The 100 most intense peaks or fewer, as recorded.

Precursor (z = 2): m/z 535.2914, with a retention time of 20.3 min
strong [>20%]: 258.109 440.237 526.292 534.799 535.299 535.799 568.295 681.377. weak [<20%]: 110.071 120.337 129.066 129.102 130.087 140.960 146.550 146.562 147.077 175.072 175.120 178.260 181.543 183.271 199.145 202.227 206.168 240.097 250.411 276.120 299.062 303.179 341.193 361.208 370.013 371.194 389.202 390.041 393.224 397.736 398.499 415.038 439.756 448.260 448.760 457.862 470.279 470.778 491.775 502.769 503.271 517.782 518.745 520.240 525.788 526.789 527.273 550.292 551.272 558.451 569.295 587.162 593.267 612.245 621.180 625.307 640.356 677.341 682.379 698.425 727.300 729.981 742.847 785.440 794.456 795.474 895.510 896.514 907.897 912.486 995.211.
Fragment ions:
* 175.120 = y(1)
* 303.179 = y(2)
* 440.237 = y(3)
* 568.295 = y(4)
* 681.377 = y(5)
* 341.193 = y(5)++
* 794.456 = y(6)
* 397.736 = y(6)++
* 895.510 = y(7)
* 448.260 = y(7)++
* 491.775 = y(8)++
* 175.072 = b(2)
* 276.120 = b(3)
* 389.202 = b(4)
* 551.272 = y(4)-NH3
* 258.109 = b(3)-H2O
* 371.194 = b(4)-H2O
* 147.077 = a(2)
* 361.208 = a(4)
* 526.292 = precursor-H2O++
* 110.071 = imm(H)
* 448.760 = y(7)++ isotope
* 526.789 = precursor-H2O++ isotope
* 569.295 = y(4) isotope
* 682.379 = y(5) isotope
* 896.514 = y(7) isotope
Call: SSTLIQHQR
Posterior probability: 0.65
Runners-up: SSTLLQHQR (confidence 0.35)
These differ only by I and L, which have the same mass.
Observed mass: 1068.568 Da

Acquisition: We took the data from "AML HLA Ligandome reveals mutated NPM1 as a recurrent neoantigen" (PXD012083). The sample was obtained from Homo sapiens. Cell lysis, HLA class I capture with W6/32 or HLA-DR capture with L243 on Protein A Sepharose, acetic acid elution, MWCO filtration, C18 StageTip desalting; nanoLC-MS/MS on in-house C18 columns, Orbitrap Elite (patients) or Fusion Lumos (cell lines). Sample details: clinical group: acute myeloid leukemia; extract: HLA-bound peptides (immunoprecipitation). Digestion enzyme: none used. Ion dissociation was performed by HCD.